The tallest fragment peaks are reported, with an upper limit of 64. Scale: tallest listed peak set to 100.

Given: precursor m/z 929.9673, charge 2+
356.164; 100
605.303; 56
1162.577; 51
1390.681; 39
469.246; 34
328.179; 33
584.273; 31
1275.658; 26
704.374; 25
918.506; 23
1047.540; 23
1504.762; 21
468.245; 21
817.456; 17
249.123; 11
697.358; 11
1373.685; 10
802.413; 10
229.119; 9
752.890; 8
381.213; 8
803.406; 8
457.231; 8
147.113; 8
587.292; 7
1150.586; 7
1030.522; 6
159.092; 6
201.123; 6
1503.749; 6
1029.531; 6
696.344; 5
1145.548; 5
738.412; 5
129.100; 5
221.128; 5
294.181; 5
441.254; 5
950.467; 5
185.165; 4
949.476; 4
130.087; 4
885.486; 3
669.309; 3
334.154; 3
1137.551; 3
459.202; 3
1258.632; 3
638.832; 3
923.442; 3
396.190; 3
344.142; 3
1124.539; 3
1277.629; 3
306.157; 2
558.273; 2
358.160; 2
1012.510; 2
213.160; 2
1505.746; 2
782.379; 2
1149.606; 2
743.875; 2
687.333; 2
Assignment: C(pyrocam)LVLDLDETLVHSSFK, probability 70%; anything else, probability 30%
Peak labels: y1-NH3 130.09 | y1 147.11 | int(LV-CO) 185.17 | int(LD-CO) 201.12 | int(LV) 213.16 | int(LD) 229.12 | y2 294.18 | int(DLD) 344.14 | b3 356.16 | int(LDE) 358.16 | y3 381.21 | a4 441.25 | int(LDLD) 457.23 | int(HSSF) 459.20 | y4 468.25 | b4 469.25 | b5 584.27 | y5-H2O 587.29 | y5 605.30 | b12 2+ 696.34 | b6 697.36 | y6 704.37 | y13-NH3 2+ 743.88 | y7 817.46 | y8 918.51 | y9-H2O 1029.53 | y9-NH3 1030.52 | y9 1047.54 | b10-H2O 1137.55 | y10-NH3 1145.55 | y10 1162.58 | y11-NH3 1258.63 | y11 1275.66 | b12-H2O 1373.69 | y12 1390.68

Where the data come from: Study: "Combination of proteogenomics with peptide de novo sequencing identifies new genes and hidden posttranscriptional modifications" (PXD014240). The sample originates from Sordaria macrospora. Sample details: strain: R19027 (wild type); genotype: wild type; genome: PRJNA391581; material: mycelium; time: 7 days; medium: BMM liquid medium; method: trypsin digestion, pH 8. Digestion was done with trypsin.